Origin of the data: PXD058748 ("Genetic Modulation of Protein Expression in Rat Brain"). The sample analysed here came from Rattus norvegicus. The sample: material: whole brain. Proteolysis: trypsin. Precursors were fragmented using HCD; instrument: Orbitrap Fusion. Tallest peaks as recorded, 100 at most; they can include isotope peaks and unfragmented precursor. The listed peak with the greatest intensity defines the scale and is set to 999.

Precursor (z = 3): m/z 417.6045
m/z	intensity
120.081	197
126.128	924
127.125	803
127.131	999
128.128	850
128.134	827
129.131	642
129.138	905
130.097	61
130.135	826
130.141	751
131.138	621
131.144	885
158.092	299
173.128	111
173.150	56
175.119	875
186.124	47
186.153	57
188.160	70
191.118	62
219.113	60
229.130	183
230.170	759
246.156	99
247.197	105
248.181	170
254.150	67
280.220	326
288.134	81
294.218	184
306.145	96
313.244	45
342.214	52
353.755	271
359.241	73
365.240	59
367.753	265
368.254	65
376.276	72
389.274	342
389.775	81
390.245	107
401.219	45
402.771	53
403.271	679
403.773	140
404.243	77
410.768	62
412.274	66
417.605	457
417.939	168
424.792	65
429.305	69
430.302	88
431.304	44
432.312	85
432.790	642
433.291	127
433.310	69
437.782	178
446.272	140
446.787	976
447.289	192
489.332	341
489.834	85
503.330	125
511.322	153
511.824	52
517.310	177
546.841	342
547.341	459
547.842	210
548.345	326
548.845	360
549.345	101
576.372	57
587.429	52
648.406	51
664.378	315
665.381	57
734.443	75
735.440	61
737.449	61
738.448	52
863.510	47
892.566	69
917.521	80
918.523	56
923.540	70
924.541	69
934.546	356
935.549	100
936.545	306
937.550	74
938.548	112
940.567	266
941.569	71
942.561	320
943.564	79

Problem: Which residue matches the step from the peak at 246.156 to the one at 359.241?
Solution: Gap: 113.085 | Match: leucine or isoleucine (L/I) | Residue mass: 113.084

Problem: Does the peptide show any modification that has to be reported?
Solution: Yes, record a TMT 6/10/11-plex tag on the N-terminus and a TMT 6/10/11-plex tag on K1.

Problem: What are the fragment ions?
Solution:
mz,ion
175.119,y1 +R
246.156,y2 +A
359.241,y3 +I
446.272,y4 +S
517.310,y5 +A
664.378,y6 +F
587.429,b1 +(tmt)-K(tmt)
294.218,b1++
367.753,b2++ +F
403.271,b3++ +A
892.566,b4 +S
446.787,b4++
503.330,b5++ +I
158.092,y1-NH3
229.130,y2-NH3
342.214,y3-NH3
437.782,b4-H2O++
417.605,parent+++
288.134,internal FAS-H2O
306.145,internal FAS
120.081,immonium F
230.170,cleaved tag
126.128,reporter
127.125,reporter
127.131,reporter
128.128,reporter
128.134,reporter
129.131,reporter
129.138,reporter
130.135,reporter
130.141,reporter
131.138,reporter
131.144,reporter
368.254,b2++ 13C
403.773,b3++ 13C
417.939,parent+++ 13C
447.289,b4++ 13C
665.381,y6 13C

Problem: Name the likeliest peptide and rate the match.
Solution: (tmt)-K(tmt)FASIAR
Certainty: 0.99
Runners-up: none

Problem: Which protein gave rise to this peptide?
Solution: Muscarinic acetylcholine receptor M4 (Chrm4, P08485), residues 375 to 381.